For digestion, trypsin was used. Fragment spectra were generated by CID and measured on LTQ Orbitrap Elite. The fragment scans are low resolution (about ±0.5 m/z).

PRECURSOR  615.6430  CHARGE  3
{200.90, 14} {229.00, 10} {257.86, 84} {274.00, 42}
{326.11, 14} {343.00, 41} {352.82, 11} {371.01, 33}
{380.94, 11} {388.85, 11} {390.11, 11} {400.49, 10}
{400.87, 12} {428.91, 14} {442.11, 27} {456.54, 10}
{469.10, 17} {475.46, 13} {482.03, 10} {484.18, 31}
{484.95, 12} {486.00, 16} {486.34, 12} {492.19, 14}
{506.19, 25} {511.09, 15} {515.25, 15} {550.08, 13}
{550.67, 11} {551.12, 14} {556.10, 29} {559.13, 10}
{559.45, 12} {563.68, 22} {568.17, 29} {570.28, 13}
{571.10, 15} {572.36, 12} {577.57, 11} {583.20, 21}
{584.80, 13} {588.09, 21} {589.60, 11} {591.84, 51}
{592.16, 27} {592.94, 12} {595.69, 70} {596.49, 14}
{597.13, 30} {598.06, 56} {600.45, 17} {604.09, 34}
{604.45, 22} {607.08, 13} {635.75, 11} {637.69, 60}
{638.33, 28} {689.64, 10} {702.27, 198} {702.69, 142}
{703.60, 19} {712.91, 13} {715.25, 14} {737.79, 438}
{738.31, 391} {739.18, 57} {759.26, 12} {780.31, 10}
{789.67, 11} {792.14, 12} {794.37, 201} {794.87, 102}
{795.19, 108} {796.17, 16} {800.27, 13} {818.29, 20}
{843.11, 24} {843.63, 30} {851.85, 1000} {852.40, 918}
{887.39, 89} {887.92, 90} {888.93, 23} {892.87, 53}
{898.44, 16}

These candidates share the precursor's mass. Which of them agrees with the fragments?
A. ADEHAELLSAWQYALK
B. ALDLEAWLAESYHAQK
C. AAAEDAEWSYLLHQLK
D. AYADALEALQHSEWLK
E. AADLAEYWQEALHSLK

AADLAEYWQEALHSLK, option E.

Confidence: near certain, 99%
Ion assignments: {"257.86": "b(3)", "371.01": "b(4)", "442.11": "b(5)", "484.18": "y(4)", "556.10": "y(9)++", "597.13": "y(5)", "637.69": "y(10)++", "702.27": "y(11)++", "737.79": "y(12)++", "794.37": "y(13)++", "851.85": "y(14)++", "887.92": "y(15)++"}